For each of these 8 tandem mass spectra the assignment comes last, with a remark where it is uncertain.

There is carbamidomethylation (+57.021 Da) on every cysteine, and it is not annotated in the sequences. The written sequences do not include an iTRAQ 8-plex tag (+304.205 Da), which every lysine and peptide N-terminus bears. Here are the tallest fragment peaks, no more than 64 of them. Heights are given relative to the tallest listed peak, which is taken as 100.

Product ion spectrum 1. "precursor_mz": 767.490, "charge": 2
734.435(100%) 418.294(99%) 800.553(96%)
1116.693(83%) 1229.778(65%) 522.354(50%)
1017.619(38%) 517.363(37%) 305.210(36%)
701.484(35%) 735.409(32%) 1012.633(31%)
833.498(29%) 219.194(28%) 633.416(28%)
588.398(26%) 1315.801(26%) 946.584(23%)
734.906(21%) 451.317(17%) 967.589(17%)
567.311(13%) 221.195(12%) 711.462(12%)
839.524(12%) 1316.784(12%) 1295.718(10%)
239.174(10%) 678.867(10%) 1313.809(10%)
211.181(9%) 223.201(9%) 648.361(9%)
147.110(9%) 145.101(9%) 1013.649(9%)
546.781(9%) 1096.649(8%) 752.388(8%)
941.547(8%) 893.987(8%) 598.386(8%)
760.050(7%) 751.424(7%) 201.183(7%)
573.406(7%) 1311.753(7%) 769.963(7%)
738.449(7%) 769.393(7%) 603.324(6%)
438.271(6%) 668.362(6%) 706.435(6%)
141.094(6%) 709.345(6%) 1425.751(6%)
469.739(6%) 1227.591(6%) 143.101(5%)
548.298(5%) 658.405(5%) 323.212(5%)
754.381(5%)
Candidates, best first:
1. IVALVPDAK (confidence 99%)
Modified residues: only the fixed ones
Molecular formula: C57[13C]14H124N16[15N]2O18
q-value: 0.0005
Protein match: Uncharacterized protein (PTTT1_LOCUS22169, A0A8J9X2B5)
Protein's organism: Phaeodactylum tricornutum
What each peak is:
734.435(100%)(y4) 418.294(99%)(b1) 800.553(96%)(b5)
1116.693(83%)(y8) 1229.778(65%)(unassigned) 522.354(50%)(y2)
1017.619(38%)(y7) 517.363(37%)(b2) 305.210(36%)(intact tag)
701.484(35%)(b4) 735.409(32%)(unassigned) 1012.633(31%)(b7)
833.498(29%)(y5) 219.194(28%)(unassigned) 633.416(28%)(unassigned)
588.398(26%)(b3) 1315.801(26%)(unassigned) 946.584(23%)(y6)
734.906(21%)(unassigned) 451.317(17%)(y1) 967.589(17%)(unassigned)
567.311(13%)(unassigned) 221.195(12%)(unassigned) 711.462(12%)(unassigned)
839.524(12%)(unassigned) 1316.784(12%)(unassigned) 1295.718(10%)(unassigned)
239.174(10%)(unassigned) 678.867(10%)(unassigned) 1313.809(10%)(unassigned)
211.181(9%)(unassigned) 223.201(9%)(unassigned) 648.361(9%)(unassigned)
147.110(9%)(unassigned) 145.101(9%)(unassigned) 1013.649(9%)(unassigned)
546.781(9%)(unassigned) 1096.649(8%)(unassigned) 752.388(8%)(unassigned)
941.547(8%)(unassigned) 893.987(8%)(unassigned) 598.386(8%)(unassigned)
760.050(7%)(unassigned) 751.424(7%)(unassigned) 201.183(7%)(unassigned)
573.406(7%)(unassigned) 1311.753(7%)(unassigned) 769.963(7%)(unassigned)
738.449(7%)(unassigned) 769.393(7%)(unassigned) 603.324(6%)(unassigned)
438.271(6%)(unassigned) 668.362(6%)(unassigned) 706.435(6%)(unassigned)
141.094(6%)(unassigned) 709.345(6%)(unassigned) 1425.751(6%)(unassigned)
469.739(6%)(unassigned) 1227.591(6%)(unassigned) 143.101(5%)(unassigned)
548.298(5%)(unassigned) 658.405(5%)(unassigned) 323.212(5%)(unassigned)
754.381(5%)(unassigned)

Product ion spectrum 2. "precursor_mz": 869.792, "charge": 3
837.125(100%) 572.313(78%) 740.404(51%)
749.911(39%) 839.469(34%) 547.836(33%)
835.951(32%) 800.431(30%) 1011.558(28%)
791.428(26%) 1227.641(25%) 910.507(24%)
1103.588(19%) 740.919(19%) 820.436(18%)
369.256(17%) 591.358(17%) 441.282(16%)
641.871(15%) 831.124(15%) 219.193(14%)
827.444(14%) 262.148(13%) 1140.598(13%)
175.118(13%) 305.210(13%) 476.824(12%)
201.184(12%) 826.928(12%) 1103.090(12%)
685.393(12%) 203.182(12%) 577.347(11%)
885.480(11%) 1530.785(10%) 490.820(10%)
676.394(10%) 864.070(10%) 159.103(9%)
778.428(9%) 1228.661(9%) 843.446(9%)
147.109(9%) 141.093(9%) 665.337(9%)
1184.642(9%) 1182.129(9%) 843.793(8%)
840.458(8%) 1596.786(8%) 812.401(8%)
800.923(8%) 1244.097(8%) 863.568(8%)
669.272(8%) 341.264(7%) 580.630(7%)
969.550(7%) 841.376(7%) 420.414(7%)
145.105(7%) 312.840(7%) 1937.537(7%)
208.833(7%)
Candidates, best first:
1. KGSVNSTSETAVVS(+79.97)PNVSR (confidence 99%)
Modified residues: phosphorylation on S14
Molecular formula: C92[13C]14H184N31[15N]2O40P
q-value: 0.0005
Protein match: Ribosomal RNA-processing protein 14/surfeit locus protein 6 C-terminal domain-containing protein (PTTT1_LOCUS6731, A0A8J9X1M6)
Protein's organism: Phaeodactylum tricornutum
What each peak is:
837.125(100%)(precursor-98^3+) 572.313(78%)(y5) 740.404(51%)(y7-98)
749.911(39%)(b9^2+) 839.469(34%)(y8-98) 547.836(33%)(b5^2+)
835.951(32%)(b11^2+) 800.431(30%)(b10^2+) 1011.558(28%)(y10-98)
791.428(26%)(b10-18^2+) 1227.641(25%)(y12-98) 910.507(24%)(y9-98)
1103.588(19%)(unassigned) 740.919(19%)(b9-18^2+) 820.436(18%)(unassigned)
369.256(17%)(b1^2+) 591.358(17%)(b6^2+) 441.282(16%)(b3^2+)
641.871(15%)(b7^2+) 831.124(15%)(unassigned) 219.193(14%)(unassigned)
827.444(14%)(b11-17^2+) 262.148(13%)(y2) 1140.598(13%)(y11-98)
175.118(13%)(y1) 305.210(13%)(intact tag) 476.824(12%)(unassigned)
201.184(12%)(unassigned) 826.928(12%)(unassigned) 1103.090(12%)(unassigned)
685.393(12%)(b8^2+) 203.182(12%)(unassigned) 577.347(11%)(unassigned)
885.480(11%)(b12^2+) 1530.785(10%)(unassigned) 490.820(10%)(b4^2+)
676.394(10%)(b8-18^2+) 864.070(10%)(unassigned) 159.103(9%)(unassigned)
778.428(9%)(unassigned) 1228.661(9%)(unassigned) 843.446(9%)(unassigned)
147.109(9%)(unassigned) 141.093(9%)(unassigned) 665.337(9%)(unassigned)
1184.642(9%)(unassigned) 1182.129(9%)(unassigned) 843.793(8%)(unassigned)
840.458(8%)(unassigned) 1596.786(8%)(unassigned) 812.401(8%)(unassigned)
800.923(8%)(unassigned) 1244.097(8%)(unassigned) 863.568(8%)(unassigned)
669.272(8%)(unassigned) 341.264(7%)(unassigned) 580.630(7%)(unassigned)
969.550(7%)(b14-98^2+) 841.376(7%)(unassigned) 420.414(7%)(unassigned)
145.105(7%)(unassigned) 312.840(7%)(unassigned) 1937.537(7%)(unassigned)
208.833(7%)(unassigned)

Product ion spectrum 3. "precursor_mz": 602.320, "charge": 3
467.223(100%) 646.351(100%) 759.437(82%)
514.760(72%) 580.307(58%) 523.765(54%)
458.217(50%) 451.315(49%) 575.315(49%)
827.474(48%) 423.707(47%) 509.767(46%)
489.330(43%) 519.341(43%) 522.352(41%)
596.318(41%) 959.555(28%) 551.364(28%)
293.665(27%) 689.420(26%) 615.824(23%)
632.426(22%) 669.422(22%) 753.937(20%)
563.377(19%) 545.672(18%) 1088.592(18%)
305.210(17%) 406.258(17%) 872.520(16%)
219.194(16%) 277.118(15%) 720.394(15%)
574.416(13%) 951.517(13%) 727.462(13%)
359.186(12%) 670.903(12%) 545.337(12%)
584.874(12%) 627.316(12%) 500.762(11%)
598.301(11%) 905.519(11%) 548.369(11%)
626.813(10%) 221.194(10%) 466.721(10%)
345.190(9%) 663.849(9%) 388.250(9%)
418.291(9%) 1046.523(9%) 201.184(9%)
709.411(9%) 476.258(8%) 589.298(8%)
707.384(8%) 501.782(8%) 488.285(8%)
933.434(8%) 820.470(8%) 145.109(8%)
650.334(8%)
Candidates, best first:
1. GHSMESILASIEAR (confidence 99%)
Modified residues: only the fixed ones
Molecular formula: C69[13C]7H129N22[15N]O25S
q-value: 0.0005
Protein match: Phosphoribulokinase (Prk, B5Y5F0)
Protein's organism: Phaeodactylum tricornutum
What each peak is:
467.223(100%)(b6^2+) 646.351(100%)(y6) 759.437(82%)(y7)
514.760(72%)(b7-18^2+) 580.307(58%)(b8^2+) 523.765(54%)(b7^2+)
458.217(50%)(b6-18^2+) 451.315(49%)(unassigned) 575.315(49%)(y5)
827.474(48%)(unassigned) 423.707(47%)(b5^2+) 509.767(46%)(unassigned)
489.330(43%)(unassigned) 519.341(43%)(unassigned) 522.352(41%)(unassigned)
596.318(41%)(precursor-18^3+) 959.555(28%)(y9) 551.364(28%)(unassigned)
293.665(27%)(b3^2+) 689.420(26%)(unassigned) 615.824(23%)(b9^2+)
632.426(22%)(unassigned) 669.422(22%)(unassigned) 753.937(20%)(unassigned)
563.377(19%)(unassigned) 545.672(18%)(unassigned) 1088.592(18%)(y10)
305.210(17%)(intact tag) 406.258(17%)(unassigned) 872.520(16%)(y8)
219.194(16%)(unassigned) 277.118(15%)(unassigned) 720.394(15%)(unassigned)
574.416(13%)(unassigned) 951.517(13%)(unassigned) 727.462(13%)(unassigned)
359.186(12%)(b4^2+) 670.903(12%)(unassigned) 545.337(12%)(unassigned)
584.874(12%)(unassigned) 627.316(12%)(unassigned) 500.762(11%)(unassigned)
598.301(11%)(unassigned) 905.519(11%)(unassigned) 548.369(11%)(unassigned)
626.813(10%)(unassigned) 221.194(10%)(unassigned) 466.721(10%)(unassigned)
345.190(9%)(unassigned) 663.849(9%)(unassigned) 388.250(9%)(unassigned)
418.291(9%)(unassigned) 1046.523(9%)(b7) 201.184(9%)(unassigned)
709.411(9%)(unassigned) 476.258(8%)(unassigned) 589.298(8%)(unassigned)
707.384(8%)(unassigned) 501.782(8%)(unassigned) 488.285(8%)(y4)
933.434(8%)(b6) 820.470(8%)(unassigned) 145.109(8%)(unassigned)
650.334(8%)(b10-18^2+)

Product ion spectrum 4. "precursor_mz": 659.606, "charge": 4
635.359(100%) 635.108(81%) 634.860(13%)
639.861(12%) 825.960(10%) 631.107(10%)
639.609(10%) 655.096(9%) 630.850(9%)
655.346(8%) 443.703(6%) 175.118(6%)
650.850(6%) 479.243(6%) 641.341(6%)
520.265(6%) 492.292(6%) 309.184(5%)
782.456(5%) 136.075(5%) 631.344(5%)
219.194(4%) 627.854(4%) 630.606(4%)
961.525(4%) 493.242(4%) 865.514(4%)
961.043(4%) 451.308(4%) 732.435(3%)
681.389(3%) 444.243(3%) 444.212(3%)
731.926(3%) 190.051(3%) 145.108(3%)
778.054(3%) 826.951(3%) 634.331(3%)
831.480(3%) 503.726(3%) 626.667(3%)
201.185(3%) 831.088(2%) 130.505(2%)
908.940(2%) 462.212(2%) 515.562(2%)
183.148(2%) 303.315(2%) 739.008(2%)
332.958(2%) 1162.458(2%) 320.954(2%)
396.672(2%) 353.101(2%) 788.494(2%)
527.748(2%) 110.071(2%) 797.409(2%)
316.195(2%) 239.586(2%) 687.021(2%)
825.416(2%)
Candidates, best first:
1. RSS(+79.97)GNVSTTAQALLEKER (confidence 50%)
2. RS(+79.97)SGNVSTTAQALLEKER (confidence 35%)
Same sequence; the site is what is uncertain.
Protein match: Uncharacterized protein (PHATRDRAFT_50575, B7GEJ3)
Protein's organism: Phaeodactylum tricornutum
What each peak is for the first candidate:
635.359(100%)(precursor-98^4+ isotope) 635.108(81%)(precursor-98^4+) 634.860(13%)(unassigned)
639.861(12%)(unassigned) 825.960(10%)(y12^2+) 631.107(10%)(unassigned)
639.609(10%)(unassigned) 655.096(9%)(precursor-18^4+) 630.850(9%)(unassigned)
655.346(8%)(precursor-17^4+) 443.703(6%)(b5^2+) 175.118(6%)(y1)
650.850(6%)(unassigned) 479.243(6%)(unassigned) 641.341(6%)(unassigned)
520.265(6%)(unassigned) 492.292(6%)(unassigned) 309.184(5%)(b3-98^2+)
782.456(5%)(y11^2+) 136.075(5%)(unassigned) 631.344(5%)(unassigned)
219.194(4%)(unassigned) 627.854(4%)(unassigned) 630.606(4%)(unassigned)
961.525(4%)(unassigned) 493.242(4%)(b6^2+) 865.514(4%)(y4)
961.043(4%)(y15^2+) 451.308(4%)(unassigned) 732.435(3%)(unassigned)
681.389(3%)(unassigned) 444.243(3%)(unassigned) 444.212(3%)(unassigned)
731.926(3%)(y10^2+) 190.051(3%)(unassigned) 145.108(3%)(unassigned)
778.054(3%)(unassigned) 826.951(3%)(unassigned) 634.331(3%)(unassigned)
831.480(3%)(unassigned) 503.726(3%)(unassigned) 626.667(3%)(unassigned)
201.185(3%)(unassigned) 831.088(2%)(unassigned) 130.505(2%)(unassigned)
908.940(2%)(unassigned) 462.212(2%)(unassigned) 515.562(2%)(unassigned)
183.148(2%)(unassigned) 303.315(2%)(unassigned) 739.008(2%)(unassigned)
332.958(2%)(unassigned) 1162.458(2%)(unassigned) 320.954(2%)(unassigned)
396.672(2%)(unassigned) 353.101(2%)(unassigned) 788.494(2%)(unassigned)
527.748(2%)(b7-18^2+) 110.071(2%)(unassigned) 797.409(2%)(unassigned)
316.195(2%)(unassigned) 239.586(2%)(unassigned) 687.021(2%)(unassigned)
825.416(2%)(unassigned)

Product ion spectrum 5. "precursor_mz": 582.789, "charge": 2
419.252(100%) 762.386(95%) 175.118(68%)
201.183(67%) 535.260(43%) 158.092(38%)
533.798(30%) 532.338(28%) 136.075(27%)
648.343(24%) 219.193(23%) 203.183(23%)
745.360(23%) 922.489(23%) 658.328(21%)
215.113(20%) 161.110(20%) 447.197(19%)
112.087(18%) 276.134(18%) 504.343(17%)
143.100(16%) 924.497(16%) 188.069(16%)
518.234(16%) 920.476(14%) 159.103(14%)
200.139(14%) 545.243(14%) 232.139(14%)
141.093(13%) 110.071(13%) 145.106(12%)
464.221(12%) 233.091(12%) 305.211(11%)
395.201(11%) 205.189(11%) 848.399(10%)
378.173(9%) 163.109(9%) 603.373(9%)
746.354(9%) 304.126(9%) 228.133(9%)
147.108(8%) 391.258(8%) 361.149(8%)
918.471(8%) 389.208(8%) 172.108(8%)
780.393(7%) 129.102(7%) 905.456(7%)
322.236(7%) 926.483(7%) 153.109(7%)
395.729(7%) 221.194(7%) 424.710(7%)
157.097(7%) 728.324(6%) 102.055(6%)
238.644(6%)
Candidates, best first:
1. NIAS(+79.97)YGR (confidence 99%)
Modified residues: phosphorylation on S4
Molecular formula: C40[13C]7H78N14[15N]O17P
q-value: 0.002
Protein match: Uncharacterized protein (PHATRDRAFT_48809, B7G8G2)
Protein's organism: Phaeodactylum tricornutum
What each peak is:
419.252(100%)(b1) 762.386(95%)(unassigned) 175.118(68%)(y1)
201.183(67%)(unassigned) 535.260(43%)(y5-98) 158.092(38%)(y1-17)
533.798(30%)(precursor-98^2+) 532.338(28%)(b2) 136.075(27%)(immonium Y)
648.343(24%)(y6-98) 219.193(23%)(unassigned) 203.183(23%)(unassigned)
745.360(23%)(unassigned) 922.489(23%)(unassigned) 658.328(21%)(unassigned)
215.113(20%)(y2-17) 161.110(20%)(unassigned) 447.197(19%)(unassigned)
112.087(18%)(immonium R-17) 276.134(18%)(unassigned) 504.343(17%)(a2)
143.100(16%)(unassigned) 924.497(16%)(unassigned) 188.069(16%)(unassigned)
518.234(16%)(unassigned) 920.476(14%)(unassigned) 159.103(14%)(unassigned)
200.139(14%)(unassigned) 545.243(14%)(unassigned) 232.139(14%)(y2)
141.093(13%)(unassigned) 110.071(13%)(unassigned) 145.106(12%)(unassigned)
464.221(12%)(y4-98) 233.091(12%)(unassigned) 305.211(11%)(intact tag)
395.201(11%)(y3) 205.189(11%)(unassigned) 848.399(10%)(unassigned)
378.173(9%)(y3-17) 163.109(9%)(unassigned) 603.373(9%)(b3)
746.354(9%)(unassigned) 304.126(9%)(unassigned) 228.133(9%)(unassigned)
147.108(8%)(unassigned) 391.258(8%)(a1) 361.149(8%)(unassigned)
918.471(8%)(unassigned) 389.208(8%)(unassigned) 172.108(8%)(unassigned)
780.393(7%)(unassigned) 129.102(7%)(unassigned) 905.456(7%)(unassigned)
322.236(7%)(unassigned) 926.483(7%)(unassigned) 153.109(7%)(unassigned)
395.729(7%)(unassigned) 221.194(7%)(unassigned) 424.710(7%)(unassigned)
157.097(7%)(unassigned) 728.324(6%)(unassigned) 102.055(6%)(unassigned)
238.644(6%)(unassigned)

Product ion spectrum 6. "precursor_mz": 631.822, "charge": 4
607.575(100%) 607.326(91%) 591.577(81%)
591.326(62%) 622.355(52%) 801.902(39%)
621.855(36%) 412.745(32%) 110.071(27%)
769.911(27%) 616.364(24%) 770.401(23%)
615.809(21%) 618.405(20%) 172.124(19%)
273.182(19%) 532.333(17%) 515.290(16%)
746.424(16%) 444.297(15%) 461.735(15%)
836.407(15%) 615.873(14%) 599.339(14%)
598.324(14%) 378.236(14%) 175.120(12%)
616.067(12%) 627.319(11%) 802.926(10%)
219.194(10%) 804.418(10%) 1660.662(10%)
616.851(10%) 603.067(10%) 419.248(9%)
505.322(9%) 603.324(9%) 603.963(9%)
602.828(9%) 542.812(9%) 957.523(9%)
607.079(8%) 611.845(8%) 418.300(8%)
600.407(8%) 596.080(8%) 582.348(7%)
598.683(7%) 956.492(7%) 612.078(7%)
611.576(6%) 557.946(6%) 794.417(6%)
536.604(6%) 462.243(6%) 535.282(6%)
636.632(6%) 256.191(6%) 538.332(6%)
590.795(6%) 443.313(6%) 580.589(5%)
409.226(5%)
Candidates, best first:
1. ISLHS(+79.97)PTETM(+15.99)EQYKR (confidence 90%)
Modified residues: phosphorylation on S5 and oxidation on M10
Molecular formula: C92[13C]14H175N28[15N]2O36PS
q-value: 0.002
Protein match: mRNA export factor GLE1 (PHATRDRAFT_42841, B7FPR5)
Protein's organism: Phaeodactylum tricornutum
What each peak is:
607.575(100%)(precursor-98^4+ isotope) 607.326(91%)(precursor-98^4+) 591.577(81%)(unassigned)
591.326(62%)(unassigned) 622.355(52%)(unassigned) 801.902(39%)(y10^2+)
621.855(36%)(unassigned) 412.745(32%)(b5-98^2+) 110.071(27%)(immonium H)
769.911(27%)(unassigned) 616.364(24%)(unassigned) 770.401(23%)(unassigned)
615.809(21%)(unassigned) 618.405(20%)(b3) 172.124(19%)(unassigned)
273.182(19%)(unassigned) 532.333(17%)(unassigned) 515.290(16%)(unassigned)
746.424(16%)(unassigned) 444.297(15%)(unassigned) 461.735(15%)(b5^2+)
836.407(15%)(y11-98^2+) 615.873(14%)(unassigned) 599.339(14%)(unassigned)
598.324(14%)(unassigned) 378.236(14%)(b4^2+) 175.120(12%)(y1)
616.067(12%)(unassigned) 627.319(11%)(precursor-18^4+) 802.926(10%)(unassigned)
219.194(10%)(unassigned) 804.418(10%)(unassigned) 1660.662(10%)(unassigned)
616.851(10%)(unassigned) 603.067(10%)(unassigned) 419.248(9%)(unassigned)
505.322(9%)(b2) 603.324(9%)(unassigned) 603.963(9%)(unassigned)
602.828(9%)(unassigned) 542.812(9%)(unassigned) 957.523(9%)(unassigned)
607.079(8%)(unassigned) 611.845(8%)(unassigned) 418.300(8%)(b1)
600.407(8%)(b3-18) 596.080(8%)(unassigned) 582.348(7%)(unassigned)
598.683(7%)(unassigned) 956.492(7%)(unassigned) 612.078(7%)(unassigned)
611.576(6%)(unassigned) 557.946(6%)(unassigned) 794.417(6%)(unassigned)
536.604(6%)(unassigned) 462.243(6%)(unassigned) 535.282(6%)(unassigned)
636.632(6%)(unassigned) 256.191(6%)(unassigned) 538.332(6%)(unassigned)
590.795(6%)(unassigned) 443.313(6%)(unassigned) 580.589(5%)(unassigned)
409.226(5%)(unassigned)

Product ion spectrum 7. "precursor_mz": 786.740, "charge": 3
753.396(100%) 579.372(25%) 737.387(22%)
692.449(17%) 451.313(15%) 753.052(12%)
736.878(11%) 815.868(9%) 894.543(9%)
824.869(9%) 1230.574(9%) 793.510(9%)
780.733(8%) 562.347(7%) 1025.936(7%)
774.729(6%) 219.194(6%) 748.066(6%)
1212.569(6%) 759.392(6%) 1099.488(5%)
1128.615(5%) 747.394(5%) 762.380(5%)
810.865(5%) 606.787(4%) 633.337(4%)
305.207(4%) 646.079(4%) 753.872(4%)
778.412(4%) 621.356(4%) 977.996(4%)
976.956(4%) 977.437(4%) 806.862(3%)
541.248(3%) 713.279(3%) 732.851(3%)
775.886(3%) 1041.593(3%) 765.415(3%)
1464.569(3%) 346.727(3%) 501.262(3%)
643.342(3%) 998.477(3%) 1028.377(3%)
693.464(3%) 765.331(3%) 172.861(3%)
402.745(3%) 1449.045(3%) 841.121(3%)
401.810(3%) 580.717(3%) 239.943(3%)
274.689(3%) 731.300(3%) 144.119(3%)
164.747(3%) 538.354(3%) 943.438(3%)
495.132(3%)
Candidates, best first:
1. TTGS(+79.97)PTSTLSM(+15.99)TTIQK (confidence 75%)
2. TTGSPTS(+79.97)TLSM(+15.99)TTIQK (confidence 5%)
3. TTGSPT(+79.97)STLSM(+15.99)TTIQK (confidence 5%)
Same sequence; the site is what is uncertain.
Protein match: Uncharacterized protein (PHATR_46775, B5Y3R1)
Protein's organism: Phaeodactylum tricornutum
What each peak is for the first candidate:
753.396(100%)(unassigned) 579.372(25%)(y2) 737.387(22%)(unassigned)
692.449(17%)(y3) 451.313(15%)(y1) 753.052(12%)(unassigned)
736.878(11%)(unassigned) 815.868(9%)(unassigned) 894.543(9%)(y5)
824.869(9%)(unassigned) 1230.574(9%)(b9) 793.510(9%)(y4)
780.733(8%)(precursor-18^3+) 562.347(7%)(y2-17) 1025.936(7%)(unassigned)
774.729(6%)(unassigned) 219.194(6%)(unassigned) 748.066(6%)(unassigned)
1212.569(6%)(b9-18) 759.392(6%)(unassigned) 1099.488(5%)(b8-18)
1128.615(5%)(y7) 747.394(5%)(unassigned) 762.380(5%)(unassigned)
810.865(5%)(unassigned) 606.787(4%)(unassigned) 633.337(4%)(b4-98)
305.207(4%)(unassigned) 646.079(4%)(unassigned) 753.872(4%)(unassigned)
778.412(4%)(unassigned) 621.356(4%)(y8^2+) 977.996(4%)(unassigned)
976.956(4%)(y15^2+) 977.437(4%)(unassigned) 806.862(3%)(unassigned)
541.248(3%)(unassigned) 713.279(3%)(unassigned) 732.851(3%)(unassigned)
775.886(3%)(unassigned) 1041.593(3%)(y6) 765.415(3%)(unassigned)
1464.569(3%)(unassigned) 346.727(3%)(y3^2+) 501.262(3%)(unassigned)
643.342(3%)(unassigned) 998.477(3%)(unassigned) 1028.377(3%)(unassigned)
693.464(3%)(unassigned) 765.331(3%)(unassigned) 172.861(3%)(unassigned)
402.745(3%)(unassigned) 1449.045(3%)(unassigned) 841.121(3%)(unassigned)
401.810(3%)(unassigned) 580.717(3%)(unassigned) 239.943(3%)(unassigned)
274.689(3%)(unassigned) 731.300(3%)(unassigned) 144.119(3%)(unassigned)
164.747(3%)(unassigned) 538.354(3%)(unassigned) 943.438(3%)(unassigned)
495.132(3%)(unassigned)

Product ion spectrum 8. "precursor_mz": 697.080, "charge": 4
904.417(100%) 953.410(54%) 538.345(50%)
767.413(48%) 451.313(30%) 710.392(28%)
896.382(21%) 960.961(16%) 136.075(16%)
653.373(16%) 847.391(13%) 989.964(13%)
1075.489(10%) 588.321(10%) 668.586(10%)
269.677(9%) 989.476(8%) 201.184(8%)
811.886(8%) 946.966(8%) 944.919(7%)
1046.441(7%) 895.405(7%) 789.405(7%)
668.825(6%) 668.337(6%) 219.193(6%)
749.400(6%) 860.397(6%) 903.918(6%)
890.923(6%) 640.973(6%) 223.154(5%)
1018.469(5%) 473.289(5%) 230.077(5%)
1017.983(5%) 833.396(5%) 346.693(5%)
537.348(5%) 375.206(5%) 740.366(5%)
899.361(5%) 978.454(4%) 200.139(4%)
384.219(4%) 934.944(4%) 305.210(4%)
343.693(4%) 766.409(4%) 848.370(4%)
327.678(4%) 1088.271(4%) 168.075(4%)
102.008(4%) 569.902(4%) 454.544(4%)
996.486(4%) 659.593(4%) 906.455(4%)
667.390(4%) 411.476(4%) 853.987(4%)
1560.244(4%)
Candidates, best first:
1. S(+79.97)VDGSSEYPREEANLGGDSK (confidence 70%)
2. SVDGS(+79.97)SEYPREEANLGGDSK (confidence 15%)
3. SVDGSS(+79.97)EYPREEANLGGDSK (confidence 10%)
Same sequence; the site is what is uncertain.
Protein match: WW domain-containing protein (PHATRDRAFT_49065, B7G9D5)
Protein's organism: Phaeodactylum tricornutum
What each peak is for the first candidate:
904.417(100%)(b14-98^2+) 953.410(54%)(b14^2+) 538.345(50%)(y2)
767.413(48%)(y5) 451.313(30%)(y1) 710.392(28%)(y4)
896.382(21%)(b13^2+) 960.961(16%)(b15-98^2+) 136.075(16%)(immonium Y)
653.373(16%)(y3) 847.391(13%)(b13-98^2+) 989.964(13%)(unassigned)
1075.489(10%)(b18-98^2+) 588.321(10%)(b3-98) 668.586(10%)(unassigned)
269.677(9%)(y2^2+) 989.476(8%)(b16-98^2+) 201.184(8%)(unassigned)
811.886(8%)(b12-98^2+) 946.966(8%)(unassigned) 944.919(7%)(unassigned)
1046.441(7%)(unassigned) 895.405(7%)(unassigned) 789.405(7%)(unassigned)
668.825(6%)(unassigned) 668.337(6%)(unassigned) 219.193(6%)(unassigned)
749.400(6%)(y5-18) 860.397(6%)(unassigned) 903.918(6%)(unassigned)
890.923(6%)(unassigned) 640.973(6%)(unassigned) 223.154(5%)(unassigned)
1018.469(5%)(unassigned) 473.289(5%)(unassigned) 230.077(5%)(internal GGD)
1017.983(5%)(b17-98^2+) 833.396(5%)(unassigned) 346.693(5%)(y4-18^2+)
537.348(5%)(unassigned) 375.206(5%)(y5-18^2+) 740.366(5%)(unassigned)
899.361(5%)(unassigned) 978.454(4%)(unassigned) 200.139(4%)(unassigned)
384.219(4%)(unassigned) 934.944(4%)(unassigned) 305.210(4%)(intact tag)
343.693(4%)(unassigned) 766.409(4%)(unassigned) 848.370(4%)(unassigned)
327.678(4%)(unassigned) 1088.271(4%)(unassigned) 168.075(4%)(unassigned)
102.008(4%)(unassigned) 569.902(4%)(unassigned) 454.544(4%)(unassigned)
996.486(4%)(unassigned) 659.593(4%)(unassigned) 906.455(4%)(unassigned)
667.390(4%)(unassigned) 411.476(4%)(unassigned) 853.987(4%)(unassigned)
1560.244(4%)(unassigned)

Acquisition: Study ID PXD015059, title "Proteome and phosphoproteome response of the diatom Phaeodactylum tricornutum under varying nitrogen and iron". The origin of the sample is Phaeodactylum tricornutum. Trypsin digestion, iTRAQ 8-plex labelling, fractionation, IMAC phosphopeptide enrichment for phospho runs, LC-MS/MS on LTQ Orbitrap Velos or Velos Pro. Cleaved with trypsin. Measured on LTQ Orbitrap Velos.